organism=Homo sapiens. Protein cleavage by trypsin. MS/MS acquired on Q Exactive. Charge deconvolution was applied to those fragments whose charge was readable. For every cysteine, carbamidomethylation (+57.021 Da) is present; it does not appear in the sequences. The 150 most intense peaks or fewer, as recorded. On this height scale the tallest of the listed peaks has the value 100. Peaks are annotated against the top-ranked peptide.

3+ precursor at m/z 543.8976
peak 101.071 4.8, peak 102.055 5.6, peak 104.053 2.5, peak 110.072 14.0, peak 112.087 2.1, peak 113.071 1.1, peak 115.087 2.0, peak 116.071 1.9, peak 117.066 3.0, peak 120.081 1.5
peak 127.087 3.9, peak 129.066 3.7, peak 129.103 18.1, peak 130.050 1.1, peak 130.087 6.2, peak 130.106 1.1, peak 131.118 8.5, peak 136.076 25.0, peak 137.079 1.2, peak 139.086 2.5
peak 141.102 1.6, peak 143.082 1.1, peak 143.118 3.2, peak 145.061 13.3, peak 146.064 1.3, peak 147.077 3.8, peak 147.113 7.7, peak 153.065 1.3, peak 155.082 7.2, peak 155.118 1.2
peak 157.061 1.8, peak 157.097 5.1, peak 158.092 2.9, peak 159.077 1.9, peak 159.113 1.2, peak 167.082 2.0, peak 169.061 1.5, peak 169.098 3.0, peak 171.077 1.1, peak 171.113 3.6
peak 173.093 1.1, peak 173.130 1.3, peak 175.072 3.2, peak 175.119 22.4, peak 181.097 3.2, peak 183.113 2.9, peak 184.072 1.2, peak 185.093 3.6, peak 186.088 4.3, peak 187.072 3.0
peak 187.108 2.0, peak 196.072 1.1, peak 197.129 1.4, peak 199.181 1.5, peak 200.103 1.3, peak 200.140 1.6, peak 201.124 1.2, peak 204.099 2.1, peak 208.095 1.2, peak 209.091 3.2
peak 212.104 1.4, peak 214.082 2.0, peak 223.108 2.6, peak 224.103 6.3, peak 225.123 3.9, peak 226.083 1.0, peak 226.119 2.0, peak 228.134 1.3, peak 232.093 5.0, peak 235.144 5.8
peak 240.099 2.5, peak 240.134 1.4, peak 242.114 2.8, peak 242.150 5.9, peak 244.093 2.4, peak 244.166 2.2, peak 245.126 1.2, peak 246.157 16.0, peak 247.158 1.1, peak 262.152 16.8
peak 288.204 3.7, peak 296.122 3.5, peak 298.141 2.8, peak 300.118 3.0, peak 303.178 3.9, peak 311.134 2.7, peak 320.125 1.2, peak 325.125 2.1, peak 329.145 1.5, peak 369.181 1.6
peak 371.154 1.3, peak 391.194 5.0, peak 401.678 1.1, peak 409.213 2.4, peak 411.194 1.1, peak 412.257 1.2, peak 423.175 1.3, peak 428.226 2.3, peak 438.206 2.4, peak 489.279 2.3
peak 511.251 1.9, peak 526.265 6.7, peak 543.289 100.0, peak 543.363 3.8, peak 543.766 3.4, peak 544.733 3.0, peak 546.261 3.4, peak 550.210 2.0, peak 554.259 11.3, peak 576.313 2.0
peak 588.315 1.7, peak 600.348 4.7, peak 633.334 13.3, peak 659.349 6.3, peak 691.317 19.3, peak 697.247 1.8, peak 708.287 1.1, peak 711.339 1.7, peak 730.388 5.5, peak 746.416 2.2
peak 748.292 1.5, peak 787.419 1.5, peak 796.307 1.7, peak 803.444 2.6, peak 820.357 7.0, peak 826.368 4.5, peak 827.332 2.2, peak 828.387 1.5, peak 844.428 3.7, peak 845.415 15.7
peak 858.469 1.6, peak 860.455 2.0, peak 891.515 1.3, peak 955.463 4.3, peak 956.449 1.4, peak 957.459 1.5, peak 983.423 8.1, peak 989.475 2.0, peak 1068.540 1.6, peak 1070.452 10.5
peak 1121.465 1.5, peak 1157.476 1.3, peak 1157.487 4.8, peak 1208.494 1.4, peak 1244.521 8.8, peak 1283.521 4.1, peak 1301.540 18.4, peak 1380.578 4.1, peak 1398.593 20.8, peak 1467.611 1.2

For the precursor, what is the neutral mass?
1628.671 Da, where the mass equals 3 times (m/z − 1.00728).

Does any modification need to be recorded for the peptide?
No.

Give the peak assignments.
175.119 y(1)
262.152 y(2)
391.194 y(3)
554.259 y(4)
691.317 y(5)
820.357 y(6)
983.423 y(7)
1070.452 y(8)
1157.487 y(9)
1244.521 y(10)
1301.540 y(11)
1398.593 y(12)
145.061 b(2)
232.093 b(3)
329.145 b(4)
158.092 y(1)-NH3
245.126 y(2)-NH3
401.678 y(6)-H2O++
1283.521 y(11)-H2O
1380.578 y(12)-H2O
1467.611 y(13)-H2O
214.082 b(3)-H2O
311.134 b(4)-H2O
117.066 a(2)
204.099 a(3)
127.087 int(PG-CO)
147.077 int(SS-CO)
155.082 int(PG)
157.061 int(SS-H2O)
157.097 int(SP-CO)
167.082 int(SP-H2O)
175.072 int(SS)
185.093 int(SP)
224.103 int(GSP-H2O)
242.114 int(GSP)
102.055 E immonium
110.072 H immonium
112.087 R-NH3 immonium
136.076 Y immonium
137.079 Y immonium M+1
146.064 b(2) M+1

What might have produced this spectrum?
SGSPGSSSYEHYESR (0.99)

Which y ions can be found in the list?
y1, y2, y3, y4, y5, y6, y7, y8, y9, y10, y11 and y12.

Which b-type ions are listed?
b2, b3 and b4.

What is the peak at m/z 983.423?
The peak at m/z 983.423 is assigned to y(7), which represents the last 7 residues (YEHYESR), charge 1+.